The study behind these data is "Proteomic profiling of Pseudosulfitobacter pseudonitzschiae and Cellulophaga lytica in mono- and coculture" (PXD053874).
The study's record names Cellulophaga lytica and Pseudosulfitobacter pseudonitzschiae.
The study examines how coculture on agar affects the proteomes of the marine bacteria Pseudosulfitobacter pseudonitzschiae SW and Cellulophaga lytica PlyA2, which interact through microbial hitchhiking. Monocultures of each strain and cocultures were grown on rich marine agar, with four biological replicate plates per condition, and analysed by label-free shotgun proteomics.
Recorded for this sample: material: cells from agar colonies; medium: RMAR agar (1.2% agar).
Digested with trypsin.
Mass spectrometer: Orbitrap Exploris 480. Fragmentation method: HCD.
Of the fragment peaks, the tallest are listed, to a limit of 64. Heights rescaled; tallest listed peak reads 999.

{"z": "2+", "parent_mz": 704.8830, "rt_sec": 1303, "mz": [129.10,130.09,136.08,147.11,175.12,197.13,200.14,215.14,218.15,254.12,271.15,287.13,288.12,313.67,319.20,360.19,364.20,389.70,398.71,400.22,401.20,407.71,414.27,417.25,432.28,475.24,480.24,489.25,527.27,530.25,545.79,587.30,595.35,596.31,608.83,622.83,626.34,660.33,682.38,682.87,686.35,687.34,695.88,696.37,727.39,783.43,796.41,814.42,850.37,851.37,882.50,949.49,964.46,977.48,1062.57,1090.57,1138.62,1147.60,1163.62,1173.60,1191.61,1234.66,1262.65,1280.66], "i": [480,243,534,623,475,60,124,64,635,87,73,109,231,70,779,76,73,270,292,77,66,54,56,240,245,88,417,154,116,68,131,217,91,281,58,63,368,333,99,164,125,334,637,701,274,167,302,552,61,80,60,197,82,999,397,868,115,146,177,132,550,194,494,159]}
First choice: NRANAVTSYLTAK
Conf.: 99%
Alternatives: -
Mods: none
Theoretical neutral mass: 1407.7470 Da
Mass error: +3.1 ppm
From protein: OmpA/MotB domain protein (Celly_1728, F0RBD0)
Neutral mass: 1407.751 Da
Residues the ladder does not order: N1-R2, A3-A5
Labelled peaks: 147.11 (y1), 218.15 (y2), 319.20 (y3), 432.28 (y4), 595.35 (y5), 682.38 (y6), 783.43 (y7), 882.50 (y8), 1138.62 (y11), 271.15 (b2), 527.27 (b5), 626.34 (b6), 313.67 (b6++), 727.39 (b7), 364.20 (b7++), 814.42 (b8), 407.71 (b8++), 977.48 (b9), 489.25 (b9++), 1090.57 (b10), 545.79 (b10++), 1191.61 (b11), 596.31 (b11++), 1262.65 (b12), 129.10 (y1-H2O), 130.09 (y1-NH3), 200.14 (y2-H2O), 414.27 (y4-H2O), 254.12 (b2-NH3), 796.41 (b8-H2O), 398.71 (b8-H2O++), 480.24 (b9-H2O++), 1173.60 (b11-H2O), 587.30 (b11-H2O++), 622.83 (b12-H2O++), 949.49 (a9), 1062.57 (a10), 1163.62 (a11), 1234.66 (a12), 695.88 (parent-H2O++), 696.37 (parent-NH3++), 197.13 (LT-H2O internal), 215.14 (LT internal), 136.08 (Imm-Y)